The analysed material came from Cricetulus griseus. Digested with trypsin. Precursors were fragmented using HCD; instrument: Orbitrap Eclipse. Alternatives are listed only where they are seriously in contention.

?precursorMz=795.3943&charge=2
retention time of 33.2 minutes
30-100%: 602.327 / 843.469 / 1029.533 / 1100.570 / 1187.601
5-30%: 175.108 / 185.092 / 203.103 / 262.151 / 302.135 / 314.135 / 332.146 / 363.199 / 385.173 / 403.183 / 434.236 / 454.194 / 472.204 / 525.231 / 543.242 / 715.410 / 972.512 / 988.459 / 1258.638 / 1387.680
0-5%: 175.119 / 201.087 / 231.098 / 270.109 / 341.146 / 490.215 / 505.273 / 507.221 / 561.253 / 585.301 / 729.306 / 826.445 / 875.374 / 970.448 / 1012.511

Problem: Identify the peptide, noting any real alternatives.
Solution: TTEASAGEQLPAATSR
Posterior probability: 99%

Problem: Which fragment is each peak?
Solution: y6 (602.327) | y10 (1029.533) | y12 (1187.601) | y11 (1100.570) | y8 (843.469) | y7 (715.410) | y13 (1258.638) | b3-H2O (314.135) | y9 (972.512) | b2-H2O (185.092) | b2 (203.103) | b3 (332.146) | y3 (363.199) | y14 (1387.680) | b5-H2O (472.204) | b4 (403.183) | b6-H2O (543.242) | y2 (262.151) | a2 (175.108) | b4-H2O (385.173) | internal TEA (302.135) | y4 (434.236) | b10 (988.459) | b10-H2O (970.448) | b9 (875.374) | y6-NH3 (585.301) | y1 (175.119) | internal TE (231.098) | b5 (490.215) | y8-NH3 (826.445) | y5 (505.273) | internal EA (201.087) | b6 (561.253) | b8-H2O (729.306) | y10-NH3 (1012.511)

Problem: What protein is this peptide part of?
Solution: NADH dehydrogenase [ubiquinone] flavoprotein 3, mitochondrial (Ndufv3, G3HLE5), residues 306 to 321.

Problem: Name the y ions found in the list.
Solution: y1, y2, y3, y4, y5, y6, y7, y8, y9, y10, y11, y12, y13 and y14.

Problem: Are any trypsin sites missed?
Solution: No missed sites.